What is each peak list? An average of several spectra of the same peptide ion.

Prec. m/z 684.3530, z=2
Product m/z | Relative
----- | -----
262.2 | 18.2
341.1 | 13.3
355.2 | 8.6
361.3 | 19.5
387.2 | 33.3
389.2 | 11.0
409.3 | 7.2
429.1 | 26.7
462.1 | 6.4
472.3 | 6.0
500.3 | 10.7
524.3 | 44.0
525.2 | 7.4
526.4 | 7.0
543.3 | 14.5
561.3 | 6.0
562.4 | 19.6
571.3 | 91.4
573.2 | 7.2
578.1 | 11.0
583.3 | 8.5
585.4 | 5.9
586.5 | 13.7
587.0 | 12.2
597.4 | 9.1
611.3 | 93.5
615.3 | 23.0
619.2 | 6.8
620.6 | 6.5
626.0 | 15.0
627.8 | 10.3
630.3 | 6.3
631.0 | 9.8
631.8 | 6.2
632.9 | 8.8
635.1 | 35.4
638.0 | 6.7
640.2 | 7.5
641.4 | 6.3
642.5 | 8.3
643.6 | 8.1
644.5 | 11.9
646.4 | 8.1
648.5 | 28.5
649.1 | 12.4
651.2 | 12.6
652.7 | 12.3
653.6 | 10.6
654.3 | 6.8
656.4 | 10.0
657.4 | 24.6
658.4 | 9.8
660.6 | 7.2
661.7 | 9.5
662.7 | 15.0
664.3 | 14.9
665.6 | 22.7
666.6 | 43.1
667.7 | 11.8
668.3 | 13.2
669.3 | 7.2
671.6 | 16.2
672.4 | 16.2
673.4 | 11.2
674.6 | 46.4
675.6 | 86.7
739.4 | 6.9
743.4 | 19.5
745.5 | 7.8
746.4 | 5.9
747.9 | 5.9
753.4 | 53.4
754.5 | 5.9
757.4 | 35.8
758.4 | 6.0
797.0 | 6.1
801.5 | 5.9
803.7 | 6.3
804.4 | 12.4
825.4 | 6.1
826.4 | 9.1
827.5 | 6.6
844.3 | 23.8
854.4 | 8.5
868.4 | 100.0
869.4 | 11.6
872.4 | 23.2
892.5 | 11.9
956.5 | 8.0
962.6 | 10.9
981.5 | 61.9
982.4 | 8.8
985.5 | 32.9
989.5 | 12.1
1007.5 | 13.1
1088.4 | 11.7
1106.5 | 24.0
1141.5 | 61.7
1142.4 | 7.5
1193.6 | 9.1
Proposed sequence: LLC[Carbamidomethyl]LDAASYVSR (prob. 0.99)
Molecular formula: C59H98N16O19S
Calculated monoisotopic mass: 1366.6915 Da
Intensity explained: 51%
Backbone bonds with an ion: 10 of 11
Protein match: RNA cytidine acetyltransferase (nat10, P87115)
Protein positions: 479-490
Species: Schizosaccharomyces pombe
Peaks accounted for: y2 262.2, y3 361.3, b3 387.2, a4 472.3, b4 500.3, y4 524.3, y4 isotope 525.2, y10^2+ 571.3, y5 611.3, b5 615.3, y11^2+ 627.8, y6-18 664.3, b6-18 668.3, b6-18 isotope 669.3, precursor-18^2+ 675.6, b7-18 739.4, y7 753.4, y7 isotope 754.5, b7 757.4, b7 isotope 758.4, b8-18 826.4, y8 868.4, y8 isotope 869.4, y9 981.5, y9 isotope 982.4, b9-18 989.5, b9 1007.5, b10 1106.5, y10 1141.5, y10 isotope 1142.4, b11 1193.6

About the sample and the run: Source species: Schizosaccharomyces pombe. The technique used to fragment the peptides was CID. Fragment tolerance: 0.5 m/z.